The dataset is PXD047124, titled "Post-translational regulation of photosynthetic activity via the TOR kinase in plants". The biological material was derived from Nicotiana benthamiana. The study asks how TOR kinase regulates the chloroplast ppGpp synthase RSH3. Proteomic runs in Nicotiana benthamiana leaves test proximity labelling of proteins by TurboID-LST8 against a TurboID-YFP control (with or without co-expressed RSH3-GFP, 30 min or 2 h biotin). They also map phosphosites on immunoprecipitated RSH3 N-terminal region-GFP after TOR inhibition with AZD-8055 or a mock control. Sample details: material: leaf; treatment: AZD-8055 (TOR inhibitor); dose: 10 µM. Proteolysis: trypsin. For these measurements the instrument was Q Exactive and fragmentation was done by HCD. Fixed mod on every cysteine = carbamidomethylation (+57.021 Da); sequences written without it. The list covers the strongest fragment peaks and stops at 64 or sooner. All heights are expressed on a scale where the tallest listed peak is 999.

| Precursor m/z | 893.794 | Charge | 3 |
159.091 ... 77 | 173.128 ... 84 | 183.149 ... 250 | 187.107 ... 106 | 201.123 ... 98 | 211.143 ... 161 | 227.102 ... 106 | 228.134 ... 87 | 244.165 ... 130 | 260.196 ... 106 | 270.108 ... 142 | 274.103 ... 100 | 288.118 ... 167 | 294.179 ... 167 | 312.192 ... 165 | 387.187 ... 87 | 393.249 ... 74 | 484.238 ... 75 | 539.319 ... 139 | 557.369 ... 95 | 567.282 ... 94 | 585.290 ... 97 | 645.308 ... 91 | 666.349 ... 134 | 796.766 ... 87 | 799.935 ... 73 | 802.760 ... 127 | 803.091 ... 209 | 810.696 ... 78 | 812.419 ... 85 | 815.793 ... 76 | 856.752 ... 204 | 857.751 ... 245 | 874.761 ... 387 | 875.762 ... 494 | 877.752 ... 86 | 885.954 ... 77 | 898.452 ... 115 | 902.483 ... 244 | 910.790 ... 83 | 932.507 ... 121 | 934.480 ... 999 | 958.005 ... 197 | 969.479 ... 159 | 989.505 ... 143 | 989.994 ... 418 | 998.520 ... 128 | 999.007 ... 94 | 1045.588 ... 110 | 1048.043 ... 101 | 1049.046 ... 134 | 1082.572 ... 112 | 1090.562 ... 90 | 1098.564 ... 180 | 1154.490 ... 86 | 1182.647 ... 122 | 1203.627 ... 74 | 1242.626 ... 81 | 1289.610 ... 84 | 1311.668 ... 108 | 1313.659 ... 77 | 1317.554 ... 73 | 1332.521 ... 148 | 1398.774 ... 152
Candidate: SGEPLTVQPGDGM[Oxidation]VLHLSQASLGELK - 90%
Elemental formula: C115H191N31O40S
Theoretical neutral mass: 2678.3585 Da
Matched intensity: 48%
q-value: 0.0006
Observed mass: 2678.360 Da
Assigned peaks: 260.196 y2, 270.108 int. PGD, 274.103 b3, 294.179 int. PLT-H2O, 312.192 int. PLT, 387.187 int. SLGE, 484.238 b5, 539.319 int. PLTVQ, 567.282 b6-H2O, 585.290 b6, 666.349 b7-H2O, 799.935 y15^2, 802.760 y23^3, 803.091 y23^3 13C, 812.419 b8, 885.954 y17^2, 902.483 y18-CH4SO^2, 932.507 y9, 934.480 y18^2, 989.505 y19-H2O^2, 989.994 y19-NH3^2, 998.520 y19^2, 1045.588 y10, 1048.043 y20^2, 1098.564 y21^2, 1182.647 y11, 1203.627 y23^2